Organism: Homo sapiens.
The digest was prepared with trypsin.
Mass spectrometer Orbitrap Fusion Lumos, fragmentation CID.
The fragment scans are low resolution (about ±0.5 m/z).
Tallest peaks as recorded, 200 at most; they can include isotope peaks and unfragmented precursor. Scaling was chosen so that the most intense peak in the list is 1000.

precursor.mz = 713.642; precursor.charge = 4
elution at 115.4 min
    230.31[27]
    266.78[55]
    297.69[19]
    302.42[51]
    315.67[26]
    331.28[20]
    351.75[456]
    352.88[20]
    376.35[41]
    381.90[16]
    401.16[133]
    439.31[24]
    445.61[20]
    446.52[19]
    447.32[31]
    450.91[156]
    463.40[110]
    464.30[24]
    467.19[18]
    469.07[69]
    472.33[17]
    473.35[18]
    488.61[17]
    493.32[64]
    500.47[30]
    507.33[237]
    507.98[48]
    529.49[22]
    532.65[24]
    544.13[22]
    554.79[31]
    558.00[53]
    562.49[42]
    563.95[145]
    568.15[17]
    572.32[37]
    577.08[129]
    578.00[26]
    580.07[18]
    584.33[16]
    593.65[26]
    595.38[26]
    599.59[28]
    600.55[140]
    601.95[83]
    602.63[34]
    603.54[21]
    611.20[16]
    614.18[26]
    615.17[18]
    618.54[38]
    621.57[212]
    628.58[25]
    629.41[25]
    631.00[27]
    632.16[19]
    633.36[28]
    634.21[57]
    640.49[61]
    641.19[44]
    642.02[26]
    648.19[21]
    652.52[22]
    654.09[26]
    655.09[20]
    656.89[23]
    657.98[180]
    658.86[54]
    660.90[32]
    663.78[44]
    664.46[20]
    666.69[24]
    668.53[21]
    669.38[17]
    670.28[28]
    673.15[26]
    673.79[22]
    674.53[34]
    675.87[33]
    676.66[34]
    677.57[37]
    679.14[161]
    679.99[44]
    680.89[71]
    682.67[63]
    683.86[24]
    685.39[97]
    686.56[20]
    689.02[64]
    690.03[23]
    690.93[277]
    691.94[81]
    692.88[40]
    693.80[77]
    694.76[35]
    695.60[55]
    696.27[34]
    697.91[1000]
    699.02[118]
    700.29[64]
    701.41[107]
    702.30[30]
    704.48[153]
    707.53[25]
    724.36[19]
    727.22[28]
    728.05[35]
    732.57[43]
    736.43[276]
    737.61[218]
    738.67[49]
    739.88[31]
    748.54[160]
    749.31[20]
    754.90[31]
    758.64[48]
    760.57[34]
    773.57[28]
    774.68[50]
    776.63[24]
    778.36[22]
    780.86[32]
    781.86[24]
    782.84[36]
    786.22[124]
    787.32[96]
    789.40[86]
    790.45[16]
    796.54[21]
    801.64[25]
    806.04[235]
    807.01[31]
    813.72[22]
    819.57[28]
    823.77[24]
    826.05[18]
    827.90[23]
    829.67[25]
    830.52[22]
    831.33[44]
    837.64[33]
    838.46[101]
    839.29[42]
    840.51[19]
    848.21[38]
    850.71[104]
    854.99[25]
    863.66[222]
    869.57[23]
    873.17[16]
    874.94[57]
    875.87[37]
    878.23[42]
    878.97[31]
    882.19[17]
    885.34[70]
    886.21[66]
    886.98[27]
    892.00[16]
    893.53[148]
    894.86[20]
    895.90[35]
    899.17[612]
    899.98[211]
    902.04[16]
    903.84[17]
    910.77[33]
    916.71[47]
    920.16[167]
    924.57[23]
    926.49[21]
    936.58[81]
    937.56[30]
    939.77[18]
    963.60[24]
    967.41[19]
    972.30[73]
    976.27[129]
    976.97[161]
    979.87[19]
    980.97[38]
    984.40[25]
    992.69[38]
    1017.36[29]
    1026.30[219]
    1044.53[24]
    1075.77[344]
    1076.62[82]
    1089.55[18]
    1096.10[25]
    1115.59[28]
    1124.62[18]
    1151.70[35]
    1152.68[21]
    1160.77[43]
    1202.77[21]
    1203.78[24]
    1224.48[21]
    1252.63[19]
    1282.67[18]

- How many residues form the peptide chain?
  Length: 18 residues.

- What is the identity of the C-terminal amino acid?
  R = arginine.

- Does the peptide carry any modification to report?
  Yes. What should be reported: a TMT 6/10/11-plex tag on the N-terminus, a TMT 6/10/11-plex tag on K1, carbamidomethylation on C12 and a TMT 6/10/11-plex tag on K17.

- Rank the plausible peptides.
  {"[+229.1629]-K[+229.1629]DVVLIDDDVEC[+57.0215]TMVEK[+229.1629]R": 0.99}

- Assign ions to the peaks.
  [(760.57, "y4"), (577.08, "y7^2"), (690.93, "y9^2"), (748.54, "y10^2"), (806.04, "y11^2"), (863.66, "y12^2"), (920.16, "y13^2"), (976.97, "y14^2"), (1026.30, "y15^2"), (1075.77, "y16^2"), (351.75, "b2^2"), (401.16, "b3^2"), (450.91, "b4^2"), (507.33, "b5^2"), (563.95, "b6^2"), (621.57, "b7^2"), (679.14, "b8^2"), (736.43, "b9^2"), (786.22, "b10^2"), (850.71, "b11^2"), (893.53, "b17^3"), (685.39, "b2-NH3"), (686.56, "b2-NH3+i")]

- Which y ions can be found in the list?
  y4, y7, y9, y10, y11, y12, y13, y14, y15 and y16.

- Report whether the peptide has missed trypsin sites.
  missed=2; after K1 and K17.

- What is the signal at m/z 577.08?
  m/z 577.08, ion y7^2, the last 7 residues (CTMVEKR), charge 2+.

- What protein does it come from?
  Protein kinase C delta type (PRKCD, Q05655), residues 382 to 399.